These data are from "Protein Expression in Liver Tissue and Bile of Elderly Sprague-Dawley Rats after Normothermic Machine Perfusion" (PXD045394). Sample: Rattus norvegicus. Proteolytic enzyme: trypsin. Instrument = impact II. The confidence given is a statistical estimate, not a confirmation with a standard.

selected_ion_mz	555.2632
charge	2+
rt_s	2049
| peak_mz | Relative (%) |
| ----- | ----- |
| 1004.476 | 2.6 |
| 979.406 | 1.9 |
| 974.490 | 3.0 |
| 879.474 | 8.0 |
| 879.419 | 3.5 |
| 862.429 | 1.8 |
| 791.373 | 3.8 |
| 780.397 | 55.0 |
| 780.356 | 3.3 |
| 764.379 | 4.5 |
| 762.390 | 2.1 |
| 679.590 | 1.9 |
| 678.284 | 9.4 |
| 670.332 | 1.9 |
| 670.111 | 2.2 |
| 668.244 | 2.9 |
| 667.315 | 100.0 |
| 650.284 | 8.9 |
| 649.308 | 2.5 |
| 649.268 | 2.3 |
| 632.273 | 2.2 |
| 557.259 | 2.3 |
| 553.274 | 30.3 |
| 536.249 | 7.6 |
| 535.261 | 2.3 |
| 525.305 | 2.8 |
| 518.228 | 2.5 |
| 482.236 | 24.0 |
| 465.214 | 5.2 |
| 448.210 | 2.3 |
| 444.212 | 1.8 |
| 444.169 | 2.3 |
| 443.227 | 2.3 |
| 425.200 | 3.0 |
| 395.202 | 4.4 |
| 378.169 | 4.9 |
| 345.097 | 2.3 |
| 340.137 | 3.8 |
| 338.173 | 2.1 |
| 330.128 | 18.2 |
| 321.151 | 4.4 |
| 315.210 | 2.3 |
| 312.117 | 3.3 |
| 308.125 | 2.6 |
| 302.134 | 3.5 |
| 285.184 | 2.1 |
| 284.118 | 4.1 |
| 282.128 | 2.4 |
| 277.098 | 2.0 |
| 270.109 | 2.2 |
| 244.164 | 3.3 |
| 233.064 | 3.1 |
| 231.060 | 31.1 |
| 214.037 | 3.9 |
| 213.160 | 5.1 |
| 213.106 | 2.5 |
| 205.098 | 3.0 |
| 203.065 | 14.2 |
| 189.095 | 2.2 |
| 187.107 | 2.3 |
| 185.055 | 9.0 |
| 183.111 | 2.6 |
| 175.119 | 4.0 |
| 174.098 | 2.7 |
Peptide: DDVINASGYR
Match confidence: 99%
Chemical formula: C46H72N14O18
Error: -2.8 ppm
Intensity explained: 74%
Bonds covered: 7 of 9
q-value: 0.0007
Source protein: medium-chain acyl-CoA ligase (Acsm1, A0A0G2K125)
Observed mass: 1108.512 Da
Cleavage: one end was not made by the enzyme
Labelled peaks:
ion	m/z
y1	175.119
a2	203.065
VI internal	213.160
b2	231.060
a3	302.134
SGY internal	308.125
b3-H2O	312.117
y2-NH3	321.151
b3	330.128
y3	395.202
b4-H2O	425.200
y4-NH3	465.214
y4	482.236
y5-H2O	535.261
y5-NH3	536.249
y5	553.274
b5	557.259
y6-H2O	649.308
y6-NH3	650.284
y6	667.315
y7-H2O	762.390
y7	780.397
y8-NH3	862.429
y8	879.474